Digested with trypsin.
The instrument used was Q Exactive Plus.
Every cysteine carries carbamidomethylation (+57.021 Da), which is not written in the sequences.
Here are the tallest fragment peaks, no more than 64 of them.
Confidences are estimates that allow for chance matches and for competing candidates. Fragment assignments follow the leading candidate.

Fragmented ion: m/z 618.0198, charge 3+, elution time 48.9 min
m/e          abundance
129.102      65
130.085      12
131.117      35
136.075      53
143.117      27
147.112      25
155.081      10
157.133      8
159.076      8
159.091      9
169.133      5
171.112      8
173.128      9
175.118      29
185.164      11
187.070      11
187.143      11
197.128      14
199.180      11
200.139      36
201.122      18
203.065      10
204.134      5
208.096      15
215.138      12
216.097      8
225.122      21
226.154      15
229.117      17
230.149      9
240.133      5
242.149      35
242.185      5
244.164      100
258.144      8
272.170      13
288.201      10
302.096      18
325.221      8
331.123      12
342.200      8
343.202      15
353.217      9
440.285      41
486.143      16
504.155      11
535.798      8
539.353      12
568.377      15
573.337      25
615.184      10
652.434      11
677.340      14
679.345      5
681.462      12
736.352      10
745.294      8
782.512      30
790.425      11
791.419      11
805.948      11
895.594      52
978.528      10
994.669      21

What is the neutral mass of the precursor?
With 1.00728 as the proton mass, (m/z − 1.00728) × 3 = 1851.038 Da.

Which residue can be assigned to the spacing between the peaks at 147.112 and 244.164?
The gap amounts to 97.052; the matching residue is proline (P) at residue mass 97.053.

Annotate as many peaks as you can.
244.16 -> y2 | 129.10 -> y1-H2O | 895.59 -> y8 | 440.29 -> y4 | 242.15 -> b2 | 782.51 -> y7 | 147.11 -> y1 | 994.67 -> y9 | 225.12 -> b2-NH3 | 302.10 -> internal DGE | 226.15 -> y2-H2O | 568.38 -> y5 | 130.09 -> y1-NH3 | 681.46 -> y6 | 331.12 -> internal QSD | 805.95 -> y15++ | 745.29 -> b7 | 325.22 -> y3-H2O

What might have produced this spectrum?
IQSDGEDLVLTLKPVPK [0.99]

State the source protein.
DNA/pantothenate metabolism flavoprotein C-terminal domain-containing protein (PHATRDRAFT_10005, B7FSH7), residues 137 to 153.

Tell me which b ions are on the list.
b2 and b7.

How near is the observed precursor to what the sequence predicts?
The computed m/z is 618.0191; the error is therefore +1.2 ppm.

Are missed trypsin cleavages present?
Missed cleavages: none.